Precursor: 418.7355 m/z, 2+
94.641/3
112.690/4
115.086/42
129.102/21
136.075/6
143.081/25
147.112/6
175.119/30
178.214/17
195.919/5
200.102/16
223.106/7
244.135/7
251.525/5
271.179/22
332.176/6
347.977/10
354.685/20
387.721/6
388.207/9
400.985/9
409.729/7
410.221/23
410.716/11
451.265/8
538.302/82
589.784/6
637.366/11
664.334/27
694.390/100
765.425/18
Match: AAGVSYLR [0.99]
Modified residues: none; Formula: C37H61N11O11; Intensity explained: 69%; Source protein: Uncharacterized protein (I4F81_006009, A0ACC3C0H6); Location: 7-14
Ion assignments:
115.086: a2
136.075: Y immonium
143.081: b2
175.119: y1
200.102: b3
271.179: y2-NH3
409.729: precursor-H2O++
410.221: precursor-NH3++
451.265: y3
538.302: y4
637.366: y5
694.390: y6
765.425: y7

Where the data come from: Taxon: Pyropia haitanensis. Sample details: material: thalli; treatment: desiccation to 5% relative water content. The protein sample was treated with trypsin for digestion. MS/MS on Orbitrap Fusion Lumos, fragmentation by HCD.